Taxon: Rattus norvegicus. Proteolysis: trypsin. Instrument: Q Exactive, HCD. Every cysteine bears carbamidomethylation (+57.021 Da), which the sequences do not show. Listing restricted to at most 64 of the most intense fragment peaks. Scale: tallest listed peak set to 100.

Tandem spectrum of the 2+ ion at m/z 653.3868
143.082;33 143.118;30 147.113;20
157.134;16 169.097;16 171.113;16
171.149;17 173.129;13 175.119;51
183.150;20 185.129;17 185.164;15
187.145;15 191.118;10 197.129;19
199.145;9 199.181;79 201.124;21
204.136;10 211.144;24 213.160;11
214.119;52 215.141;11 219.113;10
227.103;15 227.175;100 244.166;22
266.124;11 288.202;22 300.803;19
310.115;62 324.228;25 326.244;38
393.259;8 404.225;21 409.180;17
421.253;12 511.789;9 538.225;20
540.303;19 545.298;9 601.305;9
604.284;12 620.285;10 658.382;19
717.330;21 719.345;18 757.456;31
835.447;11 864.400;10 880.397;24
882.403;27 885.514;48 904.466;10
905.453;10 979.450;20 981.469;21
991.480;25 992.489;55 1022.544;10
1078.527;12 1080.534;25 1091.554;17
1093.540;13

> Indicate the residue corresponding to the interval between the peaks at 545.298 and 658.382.
The difference is 113.084, which corresponds to leucine or isoleucine (L/I), residue mass 113.084.

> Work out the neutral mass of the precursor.
1304.759 Da. Working: subtract the proton mass 1.00728 from the m/z, then multiply by 2.

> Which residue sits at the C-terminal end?
R, arginine.

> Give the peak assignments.
y1 (175.119) | y2 (288.202) | y4 (545.298) | y5 (658.382) | y6 (757.456) | y7 (885.514) | y8^2 (511.789) | b2 (171.113) | b4 (421.253) | a2 (143.118) | a4 (393.259)

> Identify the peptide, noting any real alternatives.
{"LGLHQVLQELR": "99%"}

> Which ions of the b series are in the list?
b2 and b4.